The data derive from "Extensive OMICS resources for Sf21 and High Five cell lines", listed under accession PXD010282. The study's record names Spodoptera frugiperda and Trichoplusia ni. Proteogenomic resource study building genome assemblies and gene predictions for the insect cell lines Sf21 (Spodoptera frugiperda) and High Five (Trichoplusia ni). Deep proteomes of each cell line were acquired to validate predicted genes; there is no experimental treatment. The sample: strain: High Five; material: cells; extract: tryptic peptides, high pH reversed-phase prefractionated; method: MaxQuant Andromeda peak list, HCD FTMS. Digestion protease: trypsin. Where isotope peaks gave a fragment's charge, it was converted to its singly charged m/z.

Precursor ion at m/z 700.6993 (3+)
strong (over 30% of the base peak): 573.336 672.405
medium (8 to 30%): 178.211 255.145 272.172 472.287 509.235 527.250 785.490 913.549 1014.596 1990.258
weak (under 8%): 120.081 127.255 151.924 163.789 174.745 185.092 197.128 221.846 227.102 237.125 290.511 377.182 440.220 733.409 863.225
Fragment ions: 272.172 y2 +PR, 472.287 y4 +SI, 573.336 y5 +T, 672.405 y6 +V, 785.490 y7 +I, 913.549 y8 +Q, 1014.596 y9 +T, 527.250 b5, 255.145 y2-17, 509.235 b5-18, 197.128 a2
Rank 1: (pyro)-QLTNSLDETTTQIVTSIPR
Estimated probability: 0.99
Other contenders: none found
Calculated mass: 2099.0746 Da; Precursor mass error: +0.7 ppm; Cleavages seen: 8 of 18; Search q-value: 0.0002; Source protein: Conserved oligomeric Golgi complex subunit 7 (LOC113492313, A0A7E5VBA7); Location: 46-64; Protein's organism: Trichoplusia ni; Residues the ladder does not order: Q1-S5, L6-T10, S16-I17, P18-R19